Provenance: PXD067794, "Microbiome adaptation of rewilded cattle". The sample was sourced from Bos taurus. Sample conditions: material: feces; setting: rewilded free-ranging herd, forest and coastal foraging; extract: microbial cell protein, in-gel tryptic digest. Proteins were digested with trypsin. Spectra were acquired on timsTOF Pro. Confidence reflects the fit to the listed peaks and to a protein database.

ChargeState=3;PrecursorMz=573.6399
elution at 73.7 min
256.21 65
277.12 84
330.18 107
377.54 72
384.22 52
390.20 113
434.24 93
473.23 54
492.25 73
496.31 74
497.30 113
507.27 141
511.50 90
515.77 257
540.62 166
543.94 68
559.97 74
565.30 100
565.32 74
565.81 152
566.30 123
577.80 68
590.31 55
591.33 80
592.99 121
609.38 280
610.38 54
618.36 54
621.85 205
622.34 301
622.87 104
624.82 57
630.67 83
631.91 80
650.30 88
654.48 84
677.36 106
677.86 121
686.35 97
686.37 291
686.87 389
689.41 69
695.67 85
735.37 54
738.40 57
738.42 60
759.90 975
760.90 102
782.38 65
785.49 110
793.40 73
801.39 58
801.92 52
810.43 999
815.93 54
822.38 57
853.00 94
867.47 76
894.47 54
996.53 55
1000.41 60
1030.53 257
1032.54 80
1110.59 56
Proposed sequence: VTFELVYEELLARH
Reliability: very high
Other candidates: none
PTMs: none
Monoisotopic mass: 1717.9039 Da
Share of listed intensity explained: 57%
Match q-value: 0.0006
From protein: Inter-alpha-trypsin inhibitor heavy chain H4 (ITIH4, Q3T052)
Measured neutral mass: 1717.898 Da
Termini: one end was not made by the enzyme
Peak identities: 277.12 [internal FE] | 330.18 [b(3)-18] | 390.20 [internal FEL] | 434.24 [y(7)^2+] | 515.77 [y(8)^2+] | 540.62 [y(13)^3+] | 565.30 [y(9)^2+] | 590.31 [b(5)] | 609.38 [y(5)] | 621.85 [y(10)^2+] | 677.36 [y(11)-18^2+] | 677.86 [y(11)-17^2+] | 686.37 [y(11)^2+] | 686.87 [y(11)^2+ M+1] | 738.42 [y(6)] | 759.90 [y(12)^2+] | 801.92 [y(13)-17^2+] | 810.43 [y(13)^2+] | 867.47 [y(7)] | 1030.53 [y(8)]